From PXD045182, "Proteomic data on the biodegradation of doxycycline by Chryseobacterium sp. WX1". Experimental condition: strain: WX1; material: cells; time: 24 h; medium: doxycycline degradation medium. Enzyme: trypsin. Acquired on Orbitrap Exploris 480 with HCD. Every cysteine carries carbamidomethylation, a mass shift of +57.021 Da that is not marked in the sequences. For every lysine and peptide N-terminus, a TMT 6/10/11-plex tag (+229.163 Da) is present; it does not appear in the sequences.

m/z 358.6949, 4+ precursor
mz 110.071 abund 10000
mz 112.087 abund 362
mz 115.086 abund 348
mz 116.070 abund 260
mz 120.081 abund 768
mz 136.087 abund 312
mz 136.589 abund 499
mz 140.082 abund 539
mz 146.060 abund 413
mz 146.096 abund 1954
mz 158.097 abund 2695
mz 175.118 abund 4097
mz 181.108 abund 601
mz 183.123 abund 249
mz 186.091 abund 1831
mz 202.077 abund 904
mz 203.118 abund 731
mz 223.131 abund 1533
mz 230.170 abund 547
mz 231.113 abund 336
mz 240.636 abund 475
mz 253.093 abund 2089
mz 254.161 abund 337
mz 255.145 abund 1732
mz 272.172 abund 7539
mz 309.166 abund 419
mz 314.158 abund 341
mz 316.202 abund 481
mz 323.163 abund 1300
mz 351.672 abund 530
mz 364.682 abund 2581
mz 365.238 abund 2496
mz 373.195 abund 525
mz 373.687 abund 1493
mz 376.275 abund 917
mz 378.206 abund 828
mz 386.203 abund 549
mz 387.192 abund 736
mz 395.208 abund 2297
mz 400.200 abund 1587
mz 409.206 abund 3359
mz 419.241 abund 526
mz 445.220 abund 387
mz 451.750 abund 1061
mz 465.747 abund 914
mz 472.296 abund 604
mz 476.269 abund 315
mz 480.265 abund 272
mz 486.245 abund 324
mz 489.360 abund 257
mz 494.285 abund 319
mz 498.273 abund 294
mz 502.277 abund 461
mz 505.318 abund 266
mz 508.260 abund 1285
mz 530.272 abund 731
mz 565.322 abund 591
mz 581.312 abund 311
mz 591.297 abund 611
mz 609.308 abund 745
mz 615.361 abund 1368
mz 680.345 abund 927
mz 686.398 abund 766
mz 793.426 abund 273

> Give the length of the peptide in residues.
Residue count: 10.

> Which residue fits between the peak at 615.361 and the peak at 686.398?
Observed 71.037, residue mass 71.037, matched to alanine (A).

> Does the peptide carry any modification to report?
Yep: dehydration on T7.

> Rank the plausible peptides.
- HDYTALT(-18.01)FPR [highly likely]

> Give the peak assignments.
m/z 110.071: imm(H)
m/z 112.087: imm(R-NH3)
m/z 120.081: imm(F)
m/z 136.589: y2++
m/z 175.118: y1
m/z 203.118: int. T(-18.01)F-CO
m/z 230.170: whole tag
m/z 231.113: int. T(-18.01)F
m/z 254.161: y2-H2O
m/z 255.145: y2-NH3
m/z 272.172: y2
m/z 314.158: b3-H2O++
m/z 323.163: b3++
m/z 364.682: b4-H2O++
m/z 373.687: b4++
m/z 400.200: b5-H2O++
m/z 409.206: b5++
m/z 419.241: y3
m/z 465.747: b6++
m/z 502.277: y4
m/z 615.361: y5
m/z 686.398: y6